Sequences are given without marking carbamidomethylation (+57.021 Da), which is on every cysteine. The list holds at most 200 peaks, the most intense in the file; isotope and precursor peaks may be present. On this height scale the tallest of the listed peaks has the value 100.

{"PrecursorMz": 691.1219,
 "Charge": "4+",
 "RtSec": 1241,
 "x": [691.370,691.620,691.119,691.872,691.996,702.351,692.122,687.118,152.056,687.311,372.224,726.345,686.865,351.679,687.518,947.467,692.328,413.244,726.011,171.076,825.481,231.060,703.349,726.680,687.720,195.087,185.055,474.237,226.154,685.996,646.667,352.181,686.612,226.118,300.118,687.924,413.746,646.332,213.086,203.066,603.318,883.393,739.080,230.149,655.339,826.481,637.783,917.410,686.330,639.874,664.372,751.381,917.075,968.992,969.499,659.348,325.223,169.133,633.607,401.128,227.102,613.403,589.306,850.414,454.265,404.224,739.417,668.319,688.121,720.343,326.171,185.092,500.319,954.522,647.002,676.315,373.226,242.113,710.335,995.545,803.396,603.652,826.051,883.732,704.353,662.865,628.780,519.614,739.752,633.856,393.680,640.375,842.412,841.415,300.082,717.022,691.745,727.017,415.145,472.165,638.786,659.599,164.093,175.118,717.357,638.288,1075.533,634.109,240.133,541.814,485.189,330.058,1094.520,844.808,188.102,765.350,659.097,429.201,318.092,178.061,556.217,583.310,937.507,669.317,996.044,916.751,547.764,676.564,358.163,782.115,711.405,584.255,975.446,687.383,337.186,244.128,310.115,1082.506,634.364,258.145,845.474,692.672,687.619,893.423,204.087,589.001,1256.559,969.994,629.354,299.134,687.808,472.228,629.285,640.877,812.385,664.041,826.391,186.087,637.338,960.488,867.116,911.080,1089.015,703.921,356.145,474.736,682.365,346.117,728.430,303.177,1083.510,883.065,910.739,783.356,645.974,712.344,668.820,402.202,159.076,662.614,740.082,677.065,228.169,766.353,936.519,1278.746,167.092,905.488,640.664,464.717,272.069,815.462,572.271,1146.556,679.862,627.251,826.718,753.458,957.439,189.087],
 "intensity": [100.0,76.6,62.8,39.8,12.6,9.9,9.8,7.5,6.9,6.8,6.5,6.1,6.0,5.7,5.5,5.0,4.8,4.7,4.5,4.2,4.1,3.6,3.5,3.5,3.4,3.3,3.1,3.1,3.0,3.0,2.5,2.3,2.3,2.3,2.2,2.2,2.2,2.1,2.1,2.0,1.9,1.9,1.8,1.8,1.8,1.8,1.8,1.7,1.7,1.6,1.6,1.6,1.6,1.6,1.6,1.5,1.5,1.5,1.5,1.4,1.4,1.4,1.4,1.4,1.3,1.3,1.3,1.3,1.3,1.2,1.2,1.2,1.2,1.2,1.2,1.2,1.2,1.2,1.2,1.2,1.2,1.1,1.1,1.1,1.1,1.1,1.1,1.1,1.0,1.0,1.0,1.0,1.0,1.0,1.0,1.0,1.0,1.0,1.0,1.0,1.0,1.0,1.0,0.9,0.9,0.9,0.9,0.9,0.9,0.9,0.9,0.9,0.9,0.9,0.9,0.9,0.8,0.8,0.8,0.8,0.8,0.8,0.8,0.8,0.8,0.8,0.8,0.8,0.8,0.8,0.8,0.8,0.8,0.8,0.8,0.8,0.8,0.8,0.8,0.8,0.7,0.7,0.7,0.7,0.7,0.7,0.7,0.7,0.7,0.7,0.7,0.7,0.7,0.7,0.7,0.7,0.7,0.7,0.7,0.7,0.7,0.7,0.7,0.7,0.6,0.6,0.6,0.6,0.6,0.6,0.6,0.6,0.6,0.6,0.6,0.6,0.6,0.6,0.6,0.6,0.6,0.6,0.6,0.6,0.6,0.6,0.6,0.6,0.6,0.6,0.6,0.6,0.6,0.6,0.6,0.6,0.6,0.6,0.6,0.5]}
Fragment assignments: [(372.224, "y3 +PQK"), (500.319, "y4 +K"), (613.403, "y5 +I"), (728.430, "y6 +D"), (825.481, "y7 +P"), (413.244, "y7++"), (954.522, "y8 +E"), (541.814, "y9++ +K"), (1278.746, "y11 +PV"), (639.874, "y11++"), (703.921, "y12++ +K"), (753.458, "y13++ +V"), (995.545, "y17++"), (739.080, "y19+++ +PK"), (815.462, "y21+++ +TK"), (633.607, "y22++++ +S"), (231.060, "b2 +DD"), (318.092, "b3 +S"), (1256.559, "b11"), (628.780, "b11++"), (603.318, "b16+++"), (968.992, "b17++ +E"), (646.332, "b17+++"), (717.022, "b19+++ +PD"), (258.145, "y2-NH3"), (711.405, "y6-NH3"), (936.519, "y8-H2O"), (300.082, "b3-H2O"), (401.128, "b4-H2O"), (960.488, "b17-NH3++"), (203.066, "a2"), (686.612, "precursor-H2O++++"), (686.865, "precursor-NH3++++"), (691.119, "precursor++++"), (325.223, "internal-VKP"), (326.171, "internal-PDI"), (356.145, "internal-PEE"), (358.163, "internal-EEV"), (454.265, "internal-EVKP"), (485.189, "internal-PEEE"), (584.255, "internal-PEEEV"), (710.335, "internal-PKPEEE"), (373.226, "y3 M+1"), (413.746, "y7++ M+1"), (603.652, "b16+++ M+1"), (629.285, "b11++ M+1"), (633.856, "y22++++ M+1"), (634.109, "y22++++ M+2"), (634.364, "y22++++ M+3"), (640.375, "y11++ M+1"), (640.877, "y11++ M+2"), (646.667, "b17+++ M+1"), (647.002, "b17+++ M+2"), (687.118, "precursor-NH3++++ M+1"), (691.370, "precursor++++ M+1"), (691.620, "precursor++++ M+2"), (691.872, "precursor++++ M+3"), (717.357, "b19+++ M+1"), (739.417, "y19+++ M+1"), (739.752, "y19+++ M+2"), (740.082, "y19+++ M+3"), (826.481, "y7 M+1"), (969.499, "b17++ M+1"), (969.994, "b17++ M+2"), (996.044, "y17++ M+1")]
Shortlist:
- DDSTKPKPEEEVKPVKEPDIKPQK, probability 99%
Modified residues: none
Molecular formula: C121H201N31O42
Theoretical neutral mass: 2760.4545 Da
Intensity explained: 63%
Bonds covered: 14 of 23
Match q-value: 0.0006

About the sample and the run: Proteins were cut into peptides with trypsin. Fragmentation method: HCD.